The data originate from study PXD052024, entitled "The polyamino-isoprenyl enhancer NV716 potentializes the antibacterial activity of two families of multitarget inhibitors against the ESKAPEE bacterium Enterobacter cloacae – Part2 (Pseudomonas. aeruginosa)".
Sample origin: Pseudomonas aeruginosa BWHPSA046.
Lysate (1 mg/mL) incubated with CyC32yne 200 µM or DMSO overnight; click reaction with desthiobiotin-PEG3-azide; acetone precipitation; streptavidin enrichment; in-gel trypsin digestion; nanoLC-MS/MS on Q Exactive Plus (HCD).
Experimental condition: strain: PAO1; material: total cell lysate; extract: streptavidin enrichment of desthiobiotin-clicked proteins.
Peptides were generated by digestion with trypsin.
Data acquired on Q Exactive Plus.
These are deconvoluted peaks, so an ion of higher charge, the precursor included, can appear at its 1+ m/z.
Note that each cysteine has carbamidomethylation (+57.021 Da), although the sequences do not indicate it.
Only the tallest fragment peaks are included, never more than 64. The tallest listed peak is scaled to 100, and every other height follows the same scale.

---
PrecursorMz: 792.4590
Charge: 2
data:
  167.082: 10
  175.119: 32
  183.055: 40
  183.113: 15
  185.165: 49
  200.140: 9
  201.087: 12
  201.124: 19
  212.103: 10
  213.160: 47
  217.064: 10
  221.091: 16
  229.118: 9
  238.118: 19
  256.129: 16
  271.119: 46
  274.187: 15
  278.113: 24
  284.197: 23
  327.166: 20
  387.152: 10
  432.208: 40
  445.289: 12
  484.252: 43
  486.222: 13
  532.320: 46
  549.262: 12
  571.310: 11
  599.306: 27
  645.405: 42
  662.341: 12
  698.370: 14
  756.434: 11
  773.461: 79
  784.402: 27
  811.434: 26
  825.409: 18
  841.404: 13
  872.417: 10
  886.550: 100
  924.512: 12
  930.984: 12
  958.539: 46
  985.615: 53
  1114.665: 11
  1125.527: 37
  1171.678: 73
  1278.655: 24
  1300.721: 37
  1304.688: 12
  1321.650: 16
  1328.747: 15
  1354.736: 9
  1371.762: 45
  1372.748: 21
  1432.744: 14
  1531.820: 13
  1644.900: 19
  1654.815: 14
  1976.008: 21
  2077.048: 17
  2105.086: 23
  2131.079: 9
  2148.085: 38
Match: VIAEGEVLQLSK[Carbamyl]VR (0.90)
Molecular formula: C69H122N20O22
Calculated monoisotopic mass: 1582.9043 Da
Error: -0.5 ppm
Matched intensity: 50%
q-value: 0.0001
Stretches of unproven order: V1-I2
Peaks accounted for: y1 175.119, int(LS-H2O) 183.113, a2 185.165, int(AE) 201.087, int(LS) 201.124, b2 213.160, int(EV) 229.118, y2 274.187, b3 284.197, int(AEGE) 387.152, y3 445.289, y4 532.320, a6 571.310, b6 599.306, y5 645.405, b7 698.370, y6-NH3 756.434, y6 773.461, y7 886.550, y8 985.615, y9 1114.665, y10 1171.678, y11 1300.721, y12-NH3 1354.736, y12 1371.762